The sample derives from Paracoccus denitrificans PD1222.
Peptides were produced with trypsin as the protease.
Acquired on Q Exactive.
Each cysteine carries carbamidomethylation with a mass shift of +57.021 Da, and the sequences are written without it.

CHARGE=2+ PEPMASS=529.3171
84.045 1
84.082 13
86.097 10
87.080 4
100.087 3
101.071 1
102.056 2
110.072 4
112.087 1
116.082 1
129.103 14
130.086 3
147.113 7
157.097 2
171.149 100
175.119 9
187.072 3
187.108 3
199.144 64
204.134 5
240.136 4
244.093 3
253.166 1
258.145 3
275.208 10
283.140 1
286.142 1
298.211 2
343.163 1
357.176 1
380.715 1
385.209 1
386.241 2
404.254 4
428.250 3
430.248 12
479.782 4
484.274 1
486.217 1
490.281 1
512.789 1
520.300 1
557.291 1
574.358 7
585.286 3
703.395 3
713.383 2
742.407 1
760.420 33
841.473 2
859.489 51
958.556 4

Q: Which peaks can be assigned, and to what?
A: imm E-H2O at 84.045; imm K-NH3 at 84.082; imm L/I at 86.097; imm E at 102.056; y1-H2O at 129.103; y1-NH3 at 130.086; y1 at 147.113; internal VG at 157.097; a2 at 171.149; internal GE at 187.072; b2 at 199.144; internal EK-H2O at 240.136; internal GEG at 244.093; internal EK at 258.145; y2 at 275.208; internal VGE at 286.142; b3 at 298.211; internal VGEG at 343.163; internal GEGI at 357.176; y7^2 at 380.715; internal VVGE at 385.209; y3-H2O at 386.241; y3 at 404.254; internal GIEK at 428.250; y8^2 at 430.248; y9^2 at 479.782; b5 at 484.274; y5 at 574.358; y6 at 703.395; y7-H2O at 742.407; y7 at 760.420; y8-H2O at 841.473; y8 at 859.489; y9 at 958.556

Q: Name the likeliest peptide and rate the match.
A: {"VVVGEGIEKK": "99%"}

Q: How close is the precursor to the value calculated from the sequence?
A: The theoretical m/z is 529.3162, which gives an error of +1.6 ppm.